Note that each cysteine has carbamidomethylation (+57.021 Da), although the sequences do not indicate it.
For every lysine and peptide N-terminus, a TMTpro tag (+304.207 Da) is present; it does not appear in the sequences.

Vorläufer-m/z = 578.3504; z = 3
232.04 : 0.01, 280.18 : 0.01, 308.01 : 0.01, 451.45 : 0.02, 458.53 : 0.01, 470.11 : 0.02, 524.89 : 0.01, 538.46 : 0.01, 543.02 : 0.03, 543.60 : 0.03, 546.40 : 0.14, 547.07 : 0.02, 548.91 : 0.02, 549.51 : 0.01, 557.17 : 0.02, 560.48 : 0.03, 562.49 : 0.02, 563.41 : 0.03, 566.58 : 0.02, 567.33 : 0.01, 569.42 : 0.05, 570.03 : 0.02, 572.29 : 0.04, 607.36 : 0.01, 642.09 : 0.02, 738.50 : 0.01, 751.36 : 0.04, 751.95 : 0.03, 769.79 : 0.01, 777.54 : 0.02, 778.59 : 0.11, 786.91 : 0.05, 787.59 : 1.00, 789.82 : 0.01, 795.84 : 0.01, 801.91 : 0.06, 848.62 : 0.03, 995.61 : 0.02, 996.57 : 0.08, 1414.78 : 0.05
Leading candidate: KNSGTGEK [0.80]; or other [0.20]
Marked peaks: 738.50 (y4+), 996.57 (y7+), 995.61 (b4+), 642.09 (b7++), 563.41 (y2-NH3+), 778.59 (y5-NH3+)

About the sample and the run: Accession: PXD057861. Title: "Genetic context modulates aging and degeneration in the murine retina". Source species: Mus musculus. Recorded for this sample: material: retina; mixed conditions: nine mouse strains at 4, 12 and 18 months, both sexes, plus pooled carrier channel. Proteins were subjected to digestion with trypsin. The measurements used Orbitrap Eclipse as the mass spectrometer and CID for fragmentation. Fragment m/z values are accurate only to about 0.5.